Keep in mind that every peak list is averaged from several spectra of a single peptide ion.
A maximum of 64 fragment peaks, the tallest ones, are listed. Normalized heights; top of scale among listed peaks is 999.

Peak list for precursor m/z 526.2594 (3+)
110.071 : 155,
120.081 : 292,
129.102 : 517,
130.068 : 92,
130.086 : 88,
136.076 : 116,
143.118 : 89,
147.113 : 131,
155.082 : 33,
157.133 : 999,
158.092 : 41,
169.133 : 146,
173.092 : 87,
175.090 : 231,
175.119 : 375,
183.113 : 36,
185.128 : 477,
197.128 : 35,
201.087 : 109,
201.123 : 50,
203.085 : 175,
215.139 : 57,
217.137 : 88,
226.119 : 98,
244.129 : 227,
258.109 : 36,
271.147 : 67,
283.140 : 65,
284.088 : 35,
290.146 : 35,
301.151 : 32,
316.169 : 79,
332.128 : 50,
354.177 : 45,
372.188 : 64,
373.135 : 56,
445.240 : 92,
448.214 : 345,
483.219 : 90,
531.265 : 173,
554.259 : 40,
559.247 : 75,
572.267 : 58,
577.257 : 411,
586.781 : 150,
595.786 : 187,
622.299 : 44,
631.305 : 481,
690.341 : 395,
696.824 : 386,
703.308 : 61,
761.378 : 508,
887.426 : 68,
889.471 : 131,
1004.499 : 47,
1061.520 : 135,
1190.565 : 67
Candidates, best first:
1. ALMAEGDKAIEGTDR [0.99]
Modified residues: none; Theoretical neutral mass: 1575.7563 Da; Share of listed intensity explained: 73%; Bond coverage: 12 of 14; Protein's organism: Escherichia coli; Residues the ladder does not order: A1-L2, G12-T13
Ions assigned: y1 at 175.12, y2 at 290.15, y4 at 448.21, y5 at 577.26, y6 at 690.34, y7 at 761.38, y8 at 889.47, y8^2+ at 445.24, y9 at 1004.50, y10 at 1061.52, y10^2+ at 531.27, y11 at 1190.57, y11^2+ at 595.79, y12^2+ at 631.31, y13^2+ at 696.82, b2 at 185.13, b3 at 316.17, b9 at 887.43, y1-NH3 at 158.09, y5-H2O at 559.25, y7-H2O^2+ at 372.19, y11-H2O^2+ at 586.78, y12-H2O^2+ at 622.30, a2 at 157.13, internal-AE-CO at 173.09, internal-MA-CO at 175.09, internal-AE at 201.09, internal-MA at 203.09, internal-DK at 244.13, internal-AEG at 258.11, internal-GDK at 301.15, internal-MAE at 332.13, internal-AEGD at 373.14

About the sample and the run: Taxon: Escherichia coli. Frag. method: HCD.